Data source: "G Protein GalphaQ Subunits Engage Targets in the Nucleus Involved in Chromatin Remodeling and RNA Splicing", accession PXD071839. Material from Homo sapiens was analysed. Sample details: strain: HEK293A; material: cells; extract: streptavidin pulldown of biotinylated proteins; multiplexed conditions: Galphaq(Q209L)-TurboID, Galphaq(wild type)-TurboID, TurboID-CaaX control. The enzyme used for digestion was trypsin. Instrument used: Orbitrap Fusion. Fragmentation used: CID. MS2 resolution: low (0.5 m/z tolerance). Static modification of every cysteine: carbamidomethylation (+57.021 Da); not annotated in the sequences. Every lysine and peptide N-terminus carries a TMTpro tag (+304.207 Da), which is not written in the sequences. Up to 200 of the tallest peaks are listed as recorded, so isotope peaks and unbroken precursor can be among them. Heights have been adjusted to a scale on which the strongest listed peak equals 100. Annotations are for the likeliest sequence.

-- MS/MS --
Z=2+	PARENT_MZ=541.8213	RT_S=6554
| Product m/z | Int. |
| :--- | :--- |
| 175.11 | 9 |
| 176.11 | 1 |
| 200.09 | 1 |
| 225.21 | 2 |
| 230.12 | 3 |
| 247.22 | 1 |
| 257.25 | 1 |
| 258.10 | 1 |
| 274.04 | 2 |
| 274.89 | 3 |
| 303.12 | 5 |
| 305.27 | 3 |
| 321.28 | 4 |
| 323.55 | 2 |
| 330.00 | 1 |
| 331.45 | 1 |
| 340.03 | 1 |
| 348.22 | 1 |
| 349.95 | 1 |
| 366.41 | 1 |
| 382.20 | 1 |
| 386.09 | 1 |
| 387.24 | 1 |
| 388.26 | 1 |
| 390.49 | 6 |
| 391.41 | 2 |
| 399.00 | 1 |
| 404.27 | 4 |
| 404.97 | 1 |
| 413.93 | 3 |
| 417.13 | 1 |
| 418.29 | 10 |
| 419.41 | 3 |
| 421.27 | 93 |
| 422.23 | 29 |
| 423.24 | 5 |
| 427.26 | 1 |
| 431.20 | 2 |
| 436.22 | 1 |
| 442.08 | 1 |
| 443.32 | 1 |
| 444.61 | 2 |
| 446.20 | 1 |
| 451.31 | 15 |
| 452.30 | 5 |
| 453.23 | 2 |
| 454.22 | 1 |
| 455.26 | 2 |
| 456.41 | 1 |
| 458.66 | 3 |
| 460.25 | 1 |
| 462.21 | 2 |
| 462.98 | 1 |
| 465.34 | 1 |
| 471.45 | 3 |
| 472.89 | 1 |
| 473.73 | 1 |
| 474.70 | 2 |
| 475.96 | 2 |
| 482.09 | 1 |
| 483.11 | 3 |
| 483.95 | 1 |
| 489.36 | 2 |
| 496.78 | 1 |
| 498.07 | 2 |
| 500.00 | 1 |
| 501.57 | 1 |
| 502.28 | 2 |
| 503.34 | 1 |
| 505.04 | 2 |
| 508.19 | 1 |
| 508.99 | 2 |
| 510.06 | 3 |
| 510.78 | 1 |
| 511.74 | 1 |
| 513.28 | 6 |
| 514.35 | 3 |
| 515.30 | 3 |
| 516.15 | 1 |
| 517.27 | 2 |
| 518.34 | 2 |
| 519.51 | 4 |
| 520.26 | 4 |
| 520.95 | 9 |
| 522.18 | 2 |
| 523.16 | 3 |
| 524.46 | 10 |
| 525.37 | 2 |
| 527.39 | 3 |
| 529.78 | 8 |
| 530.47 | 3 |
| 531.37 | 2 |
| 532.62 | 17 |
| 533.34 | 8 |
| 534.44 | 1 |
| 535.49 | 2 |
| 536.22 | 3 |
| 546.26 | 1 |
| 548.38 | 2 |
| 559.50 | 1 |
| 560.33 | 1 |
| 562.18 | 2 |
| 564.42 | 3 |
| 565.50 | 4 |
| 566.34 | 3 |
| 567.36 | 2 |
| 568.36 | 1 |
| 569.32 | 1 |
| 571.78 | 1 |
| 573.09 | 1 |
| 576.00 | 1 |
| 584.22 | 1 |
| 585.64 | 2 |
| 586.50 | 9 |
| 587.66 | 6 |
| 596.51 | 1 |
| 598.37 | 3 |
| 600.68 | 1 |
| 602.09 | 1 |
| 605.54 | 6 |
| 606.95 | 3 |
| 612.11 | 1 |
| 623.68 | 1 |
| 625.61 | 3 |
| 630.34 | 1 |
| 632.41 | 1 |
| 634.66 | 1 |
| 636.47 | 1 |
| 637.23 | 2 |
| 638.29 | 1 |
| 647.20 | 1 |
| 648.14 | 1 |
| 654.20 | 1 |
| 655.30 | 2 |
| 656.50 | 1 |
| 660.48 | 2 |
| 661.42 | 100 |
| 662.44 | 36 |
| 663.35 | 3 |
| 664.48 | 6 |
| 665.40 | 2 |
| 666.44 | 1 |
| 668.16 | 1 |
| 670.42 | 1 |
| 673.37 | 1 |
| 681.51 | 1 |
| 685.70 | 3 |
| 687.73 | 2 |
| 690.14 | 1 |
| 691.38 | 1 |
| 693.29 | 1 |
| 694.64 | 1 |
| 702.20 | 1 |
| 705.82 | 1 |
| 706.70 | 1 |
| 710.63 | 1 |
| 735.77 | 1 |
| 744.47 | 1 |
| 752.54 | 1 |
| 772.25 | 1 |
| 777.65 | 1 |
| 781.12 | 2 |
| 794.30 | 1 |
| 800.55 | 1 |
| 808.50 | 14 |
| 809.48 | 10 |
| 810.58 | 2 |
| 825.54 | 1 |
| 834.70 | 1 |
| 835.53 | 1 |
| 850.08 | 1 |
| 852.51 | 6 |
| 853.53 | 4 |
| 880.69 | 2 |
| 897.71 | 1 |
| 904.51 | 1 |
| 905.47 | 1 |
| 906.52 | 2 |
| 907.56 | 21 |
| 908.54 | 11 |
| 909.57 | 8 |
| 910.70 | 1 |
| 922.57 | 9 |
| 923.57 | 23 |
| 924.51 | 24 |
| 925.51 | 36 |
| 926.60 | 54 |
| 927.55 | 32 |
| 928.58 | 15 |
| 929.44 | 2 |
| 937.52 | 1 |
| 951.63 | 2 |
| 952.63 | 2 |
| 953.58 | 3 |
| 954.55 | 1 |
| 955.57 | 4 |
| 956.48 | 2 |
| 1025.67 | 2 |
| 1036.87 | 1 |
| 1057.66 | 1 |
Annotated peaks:
421.27	y3
422.23	y3 M+1
532.62	parent-H2O++
908.54	b6
809.48	b5
175.11	y1
909.57	b6 M+1
664.48	y6
520.26	y4
404.27	y3-NH3
665.40	y6 M+1
810.58	b5 M+1
Peptide: NGSVFVR
How sure: 95%
Other possibilities: none
Modified residues: only the fixed ones
Elemental formula: C42[13C]7H80N12[15N]2O13
Theoretical neutral mass: 1081.6205 Da
Error: +7.0 ppm
Backbone bonds with an ion: 5 of 6
Precursor neutral mass: 1081.628 Da